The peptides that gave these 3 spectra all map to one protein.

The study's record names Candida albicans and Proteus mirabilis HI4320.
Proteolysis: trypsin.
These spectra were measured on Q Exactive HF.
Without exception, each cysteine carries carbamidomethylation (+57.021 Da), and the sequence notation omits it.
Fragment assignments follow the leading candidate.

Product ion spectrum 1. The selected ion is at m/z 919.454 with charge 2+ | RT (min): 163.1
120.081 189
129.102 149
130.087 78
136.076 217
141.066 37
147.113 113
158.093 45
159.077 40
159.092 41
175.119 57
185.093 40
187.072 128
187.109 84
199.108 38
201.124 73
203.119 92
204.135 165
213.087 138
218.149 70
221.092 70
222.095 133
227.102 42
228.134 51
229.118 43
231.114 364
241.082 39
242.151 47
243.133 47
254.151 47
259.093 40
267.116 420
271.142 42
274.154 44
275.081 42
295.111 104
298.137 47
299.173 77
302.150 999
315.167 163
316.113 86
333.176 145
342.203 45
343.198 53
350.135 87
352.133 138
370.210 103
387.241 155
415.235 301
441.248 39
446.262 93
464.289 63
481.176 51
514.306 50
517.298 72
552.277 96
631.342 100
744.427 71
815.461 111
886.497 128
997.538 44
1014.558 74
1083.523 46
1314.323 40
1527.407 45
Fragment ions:
  147.11 y1 +K
  204.14 y2 +G
  333.18 y3 +E
  446.26 y4 +I
  517.30 y5 +A
  631.34 y6 +N
  744.43 y7 +L
  815.46 y8 +A
  886.50 y9 +A
  1014.56 y10 +Q
  295.11 b2 +MY
  352.13 b3 +G
  481.18 b4 +E
  129.10 y1-H2O
  130.09 y1-NH3
  187.11 y2-NH3
  315.17 y3-H2O
  997.54 y10-NH3
  267.12 a2
  271.14 int QAA
  299.17 int ALN
  316.11 int GEE
  343.20 int TLQ
  350.14 int YGE
  370.21 int AALN
  136.08 immonium Y
Plausible peptides: {"MYGEETLQAALNAIEGK": 0.99}

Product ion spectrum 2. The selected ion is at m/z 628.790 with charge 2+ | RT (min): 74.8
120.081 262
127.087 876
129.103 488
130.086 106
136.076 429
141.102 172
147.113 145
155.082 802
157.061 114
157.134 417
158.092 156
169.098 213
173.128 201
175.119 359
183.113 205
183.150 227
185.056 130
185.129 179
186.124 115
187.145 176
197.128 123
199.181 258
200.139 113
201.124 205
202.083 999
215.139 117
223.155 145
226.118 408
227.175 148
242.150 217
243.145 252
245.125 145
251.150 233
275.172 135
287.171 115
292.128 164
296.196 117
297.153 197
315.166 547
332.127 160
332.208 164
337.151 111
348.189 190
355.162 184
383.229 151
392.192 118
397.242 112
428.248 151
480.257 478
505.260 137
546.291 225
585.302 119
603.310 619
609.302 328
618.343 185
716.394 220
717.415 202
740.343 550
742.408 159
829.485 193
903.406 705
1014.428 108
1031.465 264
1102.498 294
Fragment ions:
  175.12 y1 +R
  480.26 y4 +AFS
  609.30 y5 +E
  740.34 y6 +M
  903.41 y7 +Y
  1031.47 y8 +Q
  1102.50 y9 +A
  155.08 b2 +GP
  226.12 b3 +A
  158.09 y1-NH3
  245.13 y2-NH3
  392.19 y3-NH3
  1014.43 y8-NH3
  337.15 b4-NH3
  127.09 a2
  332.13 int MEA
  120.08 immonium F
  136.08 immonium Y
Plausible peptides: {"GPAQYMEAFSR": 0.99}
Likely co-fragmented peptide: SNILLIGPTGSGK [z=2] - y1 147.11, b2 202.08, b3 315.17, y4 348.19, b4 428.25, y6 546.29, y7 603.31, y8 716.39, y9 829.49

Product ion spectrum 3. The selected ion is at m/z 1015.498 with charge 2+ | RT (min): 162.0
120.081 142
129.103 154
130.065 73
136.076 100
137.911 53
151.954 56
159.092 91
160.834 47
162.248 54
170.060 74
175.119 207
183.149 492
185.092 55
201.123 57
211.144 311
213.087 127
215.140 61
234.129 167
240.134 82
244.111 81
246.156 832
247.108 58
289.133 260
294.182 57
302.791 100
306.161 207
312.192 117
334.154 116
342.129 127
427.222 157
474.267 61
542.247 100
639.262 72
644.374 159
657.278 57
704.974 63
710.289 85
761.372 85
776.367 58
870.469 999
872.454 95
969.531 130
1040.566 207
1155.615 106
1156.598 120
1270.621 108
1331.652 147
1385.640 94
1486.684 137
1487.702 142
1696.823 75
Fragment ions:
  175.12 y1 +R
  246.16 y2 +A
  474.27 y4 +LD
  644.37 y6 +GL
  870.47 y8 +PE
  969.53 y9 +V
  1040.57 y10 +A
  1155.62 y11 +D
  1270.62 y12 +D
  1385.64 y13 +D
  1486.68 y14 +T
  1696.82 y16 +PL
  334.15 b2 +WF
  306.16 a2
  183.15 int PL-CO
  211.14 int PL
  215.14 int LT
  294.18 int PLT-H2O
  312.19 int PLT
  542.25 int PLTDD
  120.08 immonium F
  159.09 immonium W
Plausible peptides: {"WFPLTDDDAVPEGLLDAR": 0.99}

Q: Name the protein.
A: YcaO domain-containing protein (PMI0707, B4EVA0, Proteus mirabilis).

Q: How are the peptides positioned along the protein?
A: WFPLTDDDAVPEGLLDAR (108-125), GPAQYMEAFSR (520-530), MYGEETLQAALNAIEGK (531-547).

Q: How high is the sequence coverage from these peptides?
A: A total of 46 of 585 residues (8%).